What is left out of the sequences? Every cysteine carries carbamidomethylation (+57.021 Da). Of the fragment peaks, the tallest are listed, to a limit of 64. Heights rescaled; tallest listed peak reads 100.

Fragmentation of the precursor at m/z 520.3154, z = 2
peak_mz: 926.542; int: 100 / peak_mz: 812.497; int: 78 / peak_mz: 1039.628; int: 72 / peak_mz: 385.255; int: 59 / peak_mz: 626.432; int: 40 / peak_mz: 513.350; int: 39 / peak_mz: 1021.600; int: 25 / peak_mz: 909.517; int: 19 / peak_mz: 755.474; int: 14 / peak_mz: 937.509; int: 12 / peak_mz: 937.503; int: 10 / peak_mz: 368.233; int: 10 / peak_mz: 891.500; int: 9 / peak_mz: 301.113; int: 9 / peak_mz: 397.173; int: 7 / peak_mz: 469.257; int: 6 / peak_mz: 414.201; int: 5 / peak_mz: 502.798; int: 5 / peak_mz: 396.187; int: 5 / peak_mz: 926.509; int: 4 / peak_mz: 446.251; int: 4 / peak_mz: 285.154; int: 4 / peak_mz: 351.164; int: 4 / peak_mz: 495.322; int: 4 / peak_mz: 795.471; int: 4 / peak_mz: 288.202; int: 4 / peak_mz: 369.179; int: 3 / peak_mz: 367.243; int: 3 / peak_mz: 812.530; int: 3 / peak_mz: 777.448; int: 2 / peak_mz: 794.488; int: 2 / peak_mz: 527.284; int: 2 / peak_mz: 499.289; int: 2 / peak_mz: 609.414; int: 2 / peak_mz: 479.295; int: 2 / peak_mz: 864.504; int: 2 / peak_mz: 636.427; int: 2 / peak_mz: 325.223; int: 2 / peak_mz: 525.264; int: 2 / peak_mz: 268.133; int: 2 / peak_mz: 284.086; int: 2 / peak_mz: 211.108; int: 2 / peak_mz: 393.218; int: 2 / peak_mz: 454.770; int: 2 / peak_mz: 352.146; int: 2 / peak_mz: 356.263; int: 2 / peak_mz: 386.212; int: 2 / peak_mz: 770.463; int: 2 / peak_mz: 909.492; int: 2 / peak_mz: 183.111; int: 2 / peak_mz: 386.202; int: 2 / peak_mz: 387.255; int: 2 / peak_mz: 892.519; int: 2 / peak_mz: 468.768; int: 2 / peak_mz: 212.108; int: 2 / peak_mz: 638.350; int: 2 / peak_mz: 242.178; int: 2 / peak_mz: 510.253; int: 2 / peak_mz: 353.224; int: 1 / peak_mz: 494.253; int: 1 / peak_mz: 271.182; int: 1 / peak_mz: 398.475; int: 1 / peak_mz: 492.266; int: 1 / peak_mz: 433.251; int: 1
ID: INGELKPLR
Confidence: 0.99
Mods: none
Theoretical neutral mass: 1038.6186 Da
Mass error: -2.2 ppm
Bond coverage: 7 of 8
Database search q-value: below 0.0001
Source protein: GTP pyrophosphokinase rsh (spoT, A0A0H3C9W6)
Location: 452-460
Measured neutral mass: 1038.616 Da
Residues whose order the peaks leave open: L8-R9
Peak annotations: 211.108 = b(2)-NH3+, 268.133 = b(3)-NH3+, 285.154 = b(3)+, 288.202 = y(2)+, 301.113 = int. NGE, 367.243 = y(3)-H2O+, 368.233 = y(3)-NH3+, 385.255 = y(3)+, 386.202 = a(4)+, 396.187 = b(4)-H2O+, 397.173 = b(4)-NH3+, 414.201 = b(4)+, 454.770 = y(8)-H2O++, 499.289 = a(5)+, 510.253 = b(5)-NH3+, 513.350 = y(4)+, 527.284 = b(5)+, 609.414 = y(5)-NH3+, 626.432 = y(5)+, 638.350 = b(6)-NH3+, 755.474 = y(6)+, 794.488 = y(7)-H2O+, 795.471 = y(7)-NH3+, 812.497 = y(7)+, 909.517 = y(8)-NH3+, 926.542 = y(8)+, 1039.628 = parent+

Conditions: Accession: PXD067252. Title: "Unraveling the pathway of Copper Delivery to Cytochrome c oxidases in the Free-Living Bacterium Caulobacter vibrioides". The sample originates from Caulobacter vibrioides NA1000. Recorded for this sample: strain: NA1000; material: whole cells. Digest: trypsin. Source instrument: timsTOF Pro.